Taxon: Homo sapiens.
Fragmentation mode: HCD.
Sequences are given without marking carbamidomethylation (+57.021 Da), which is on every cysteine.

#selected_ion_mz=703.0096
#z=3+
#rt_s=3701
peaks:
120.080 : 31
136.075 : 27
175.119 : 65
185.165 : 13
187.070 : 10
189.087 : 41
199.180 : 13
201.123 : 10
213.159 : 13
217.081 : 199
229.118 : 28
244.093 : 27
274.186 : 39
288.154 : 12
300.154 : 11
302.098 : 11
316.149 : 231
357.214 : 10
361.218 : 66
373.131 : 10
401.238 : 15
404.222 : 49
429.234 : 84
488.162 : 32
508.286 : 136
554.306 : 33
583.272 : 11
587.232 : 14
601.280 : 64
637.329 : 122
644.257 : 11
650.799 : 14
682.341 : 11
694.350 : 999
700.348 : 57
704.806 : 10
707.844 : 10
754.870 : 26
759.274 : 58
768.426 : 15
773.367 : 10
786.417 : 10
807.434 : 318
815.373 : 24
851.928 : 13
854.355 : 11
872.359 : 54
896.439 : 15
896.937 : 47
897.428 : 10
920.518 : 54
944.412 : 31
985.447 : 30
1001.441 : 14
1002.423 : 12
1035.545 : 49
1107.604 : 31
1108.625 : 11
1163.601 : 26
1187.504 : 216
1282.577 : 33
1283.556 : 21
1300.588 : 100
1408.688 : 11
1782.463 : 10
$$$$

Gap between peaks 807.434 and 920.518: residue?
gap=113.084; residue=leucine or isoleucine (L/I); residue mass=113.084

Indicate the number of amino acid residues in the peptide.
The peptide is 20 residues long.

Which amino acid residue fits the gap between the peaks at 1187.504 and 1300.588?
The spacing comes out at 113.084. That corresponds to leucine or isoleucine (L/I), residue mass 113.084.

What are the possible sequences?
SEVIGDVDEGADLLGEFSVR - 99%

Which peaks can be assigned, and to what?
y6 at 694.350, y7 at 807.434, b3 at 316.149, b12 at 1187.504, b2 at 217.081, y4 at 508.286, y5 at 637.329, b13 at 1300.588, b4 at 429.234, y3 at 361.218, y1 at 175.119, b6 at 601.280, b7 at 700.348, y8 at 920.518, y7(2+) at 404.222, y9 at 1035.545, a2 at 189.087, y2 at 274.186, b13-H2O at 1282.577, imm. F at 120.080, b9 at 944.412, int(EV) at 229.118, int(GAD) at 244.093, y11 at 1163.601, b8 at 815.373, y17(2+) at 896.439, a4 at 401.238, b10 at 1001.441, int(VI) at 213.159, int(VI-CO) at 185.165, a3 at 288.154, int(DEG) at 302.098, b6-H2O at 583.272, b7-H2O at 682.341, int(ADL) at 300.154, int(EG) at 187.070, int(EV-CO) at 201.123, int(DEGA) at 373.131

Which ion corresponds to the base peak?
m/z 694.350 is due to y6, that is, the last 6 residues (GEFSVR), charge 1+.

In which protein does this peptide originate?
C-Jun-amino-terminal kinase-interacting protein 3 (MAPK8IP3, Q9UPT6), residues 391 to 410.

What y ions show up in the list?
y1, y2, y3, y4, y5, y6, y7, y8, y9, y11 and y17.

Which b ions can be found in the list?
b2, b3, b4, b6, b7, b8, b9, b10, b12 and b13.